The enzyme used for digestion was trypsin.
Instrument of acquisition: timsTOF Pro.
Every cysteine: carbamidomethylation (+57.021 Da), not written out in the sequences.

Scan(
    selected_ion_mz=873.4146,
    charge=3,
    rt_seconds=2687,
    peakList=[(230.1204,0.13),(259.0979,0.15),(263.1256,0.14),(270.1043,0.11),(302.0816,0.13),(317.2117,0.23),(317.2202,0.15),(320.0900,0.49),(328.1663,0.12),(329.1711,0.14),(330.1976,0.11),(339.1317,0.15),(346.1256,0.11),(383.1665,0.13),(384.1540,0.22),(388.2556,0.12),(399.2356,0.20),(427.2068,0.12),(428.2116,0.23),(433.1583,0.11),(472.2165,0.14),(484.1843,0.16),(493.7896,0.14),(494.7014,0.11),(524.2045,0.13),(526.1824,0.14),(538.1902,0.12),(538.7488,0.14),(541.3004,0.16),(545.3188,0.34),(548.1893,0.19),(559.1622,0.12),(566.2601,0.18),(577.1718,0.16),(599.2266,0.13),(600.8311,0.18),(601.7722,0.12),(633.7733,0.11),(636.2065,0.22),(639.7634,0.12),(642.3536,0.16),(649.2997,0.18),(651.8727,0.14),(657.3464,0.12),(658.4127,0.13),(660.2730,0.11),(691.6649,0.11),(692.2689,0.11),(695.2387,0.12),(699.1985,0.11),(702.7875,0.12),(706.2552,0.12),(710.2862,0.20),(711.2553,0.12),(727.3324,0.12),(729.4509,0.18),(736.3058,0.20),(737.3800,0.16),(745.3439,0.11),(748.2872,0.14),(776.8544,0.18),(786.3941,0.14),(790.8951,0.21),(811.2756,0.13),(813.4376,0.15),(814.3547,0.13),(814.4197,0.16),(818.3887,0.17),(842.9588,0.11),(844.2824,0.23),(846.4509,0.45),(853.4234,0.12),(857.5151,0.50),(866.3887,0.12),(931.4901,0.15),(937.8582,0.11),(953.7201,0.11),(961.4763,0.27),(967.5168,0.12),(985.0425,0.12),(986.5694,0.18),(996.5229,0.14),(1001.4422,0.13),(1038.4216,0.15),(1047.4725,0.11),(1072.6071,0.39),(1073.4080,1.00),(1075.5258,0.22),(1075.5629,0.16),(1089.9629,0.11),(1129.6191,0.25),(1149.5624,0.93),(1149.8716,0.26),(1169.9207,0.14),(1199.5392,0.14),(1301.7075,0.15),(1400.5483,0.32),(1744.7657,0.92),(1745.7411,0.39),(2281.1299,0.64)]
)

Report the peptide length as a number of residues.
Residue count: 25.

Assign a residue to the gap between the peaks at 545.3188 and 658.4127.
The gap comes to 113.0939. The residue that fits is leucine or isoleucine (L/I), residue mass 113.0841.

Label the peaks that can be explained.
y3 317.2202, y5 545.3188, y6 658.4127, y7 729.4509, y8 857.5151, y10 1072.6071, y11 1129.6191, y12^2 600.8311, y13 1301.7075, b3 320.0900, b5 577.1718, b10 1073.4080, y13-H2O^2 642.3536, y22-H2O 2281.1299, b3-H2O 302.0816, b5-H2O 559.1622, b13-H2O 1400.5483, int GPDN 384.1540, int QALD 428.2116

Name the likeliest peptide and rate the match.
* DGM(ox)PCGPDNIMLTAGSQQALDLIGK	high

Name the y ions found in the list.
y3, y5, y6, y7, y8, y10, y11, y12 and y13.

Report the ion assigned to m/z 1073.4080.
The peak at m/z 1073.4080 is the ion b10, which here means the first 10 residues (DGMPCGPDNI), charge 1+.